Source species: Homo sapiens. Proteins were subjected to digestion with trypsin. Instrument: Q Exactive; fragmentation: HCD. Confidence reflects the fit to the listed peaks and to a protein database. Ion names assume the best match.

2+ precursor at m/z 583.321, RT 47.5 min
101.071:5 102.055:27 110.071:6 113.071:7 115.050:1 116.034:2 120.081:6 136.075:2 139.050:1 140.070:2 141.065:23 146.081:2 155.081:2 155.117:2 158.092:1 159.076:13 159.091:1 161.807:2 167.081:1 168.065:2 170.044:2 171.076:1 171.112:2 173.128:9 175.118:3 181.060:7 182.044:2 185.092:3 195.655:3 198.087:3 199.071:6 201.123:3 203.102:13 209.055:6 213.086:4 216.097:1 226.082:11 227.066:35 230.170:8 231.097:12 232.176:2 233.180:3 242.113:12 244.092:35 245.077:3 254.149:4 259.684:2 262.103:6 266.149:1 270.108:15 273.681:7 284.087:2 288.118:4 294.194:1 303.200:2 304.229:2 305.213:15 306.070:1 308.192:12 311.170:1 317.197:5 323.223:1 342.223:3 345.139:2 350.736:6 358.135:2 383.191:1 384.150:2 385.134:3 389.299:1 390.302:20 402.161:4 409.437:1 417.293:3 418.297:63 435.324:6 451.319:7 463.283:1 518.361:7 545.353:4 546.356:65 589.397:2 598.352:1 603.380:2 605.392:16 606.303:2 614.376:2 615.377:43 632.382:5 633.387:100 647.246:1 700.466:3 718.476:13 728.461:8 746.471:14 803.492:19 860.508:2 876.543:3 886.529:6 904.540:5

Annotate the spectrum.
101.071 [imm. Q], 102.055 [imm. E], 115.050 [y1-H2O], 116.034 [y1-NH3], 141.065 [internal-GT-H2O], 159.076 [internal-GT], 171.112 [internal-IG], 173.128 [internal-SI-CO], 198.087 [internal-QS-H2O], 201.123 [internal-SI], 203.102 [internal-TE-CO], 213.086 [internal-TE-H2O], 216.097 [internal-QS], 231.097 [internal-TE], 244.092 [y2-H2O], 245.077 [y2-NH3], 262.103 [y2], 270.108 [internal-GTE-H2O], 288.118 [internal-GTE], 305.213 [intact tag], 345.139 [y3-H2O], 390.302 [a1], 402.161 [y4-H2O], 418.297 [b1], 518.361 [a2], 546.356 [b2], 605.392 [a3], 615.377 [b3-H2O], 633.387 [b3], 718.476 [a4], 728.461 [b4-H2O], 746.471 [b4], 803.492 [b5], 876.543 [a6], 886.529 [b6-H2O], 904.540 [b6]

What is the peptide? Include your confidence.
[TMTpro]-LQSIGTEN (confidence 0.98)

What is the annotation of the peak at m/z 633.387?
m/z 633.387 corresponds to b3, i.e. the first 3 residues (LQS), charge 1+.